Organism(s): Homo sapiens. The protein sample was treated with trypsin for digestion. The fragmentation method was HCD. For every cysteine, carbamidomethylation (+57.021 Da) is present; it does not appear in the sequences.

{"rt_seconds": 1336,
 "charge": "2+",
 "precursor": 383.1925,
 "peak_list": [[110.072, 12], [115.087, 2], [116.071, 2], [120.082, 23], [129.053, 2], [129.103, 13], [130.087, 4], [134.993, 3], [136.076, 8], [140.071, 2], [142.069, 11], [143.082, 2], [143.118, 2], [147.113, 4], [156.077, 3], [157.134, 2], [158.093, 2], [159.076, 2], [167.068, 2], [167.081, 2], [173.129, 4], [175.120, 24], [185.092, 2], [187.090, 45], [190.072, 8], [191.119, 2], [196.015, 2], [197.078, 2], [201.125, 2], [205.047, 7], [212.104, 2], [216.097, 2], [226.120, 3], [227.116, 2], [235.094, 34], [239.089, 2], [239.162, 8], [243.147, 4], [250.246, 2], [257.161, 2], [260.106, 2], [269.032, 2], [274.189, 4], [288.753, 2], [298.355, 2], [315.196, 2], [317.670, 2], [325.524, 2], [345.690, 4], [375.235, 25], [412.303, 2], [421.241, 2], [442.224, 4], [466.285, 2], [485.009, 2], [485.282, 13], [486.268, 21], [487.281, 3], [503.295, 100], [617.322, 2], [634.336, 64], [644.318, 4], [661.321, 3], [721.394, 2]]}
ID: MMQTVR [99%]
PTMs: none; Monoisotopic mass: 764.3673 Da; Precursor error: +4.1 ppm; Matched intensity: 57%; Bond coverage: 5 of 5; Protein: Pyruvate dehydrogenase E1 component subunit alpha, somatic form, mitochondrial (PDHA1, P08559); Species: Homo sapiens; Stretches of unproven order: none
Peak labels: y1 +R (175.120), y2 +V (274.189), y3 +T (375.235), y4 +Q (503.295), y5 +M (634.336), y5^2 (317.670), y1-NH3 (158.093), y2-NH3 (257.161), y4-H2O (485.282), y4-NH3 (486.268), y4-H2O^2 (243.147), a2 (235.094), int(TV-CO) (173.129), int(TV) (201.125), int(MQ) (260.106)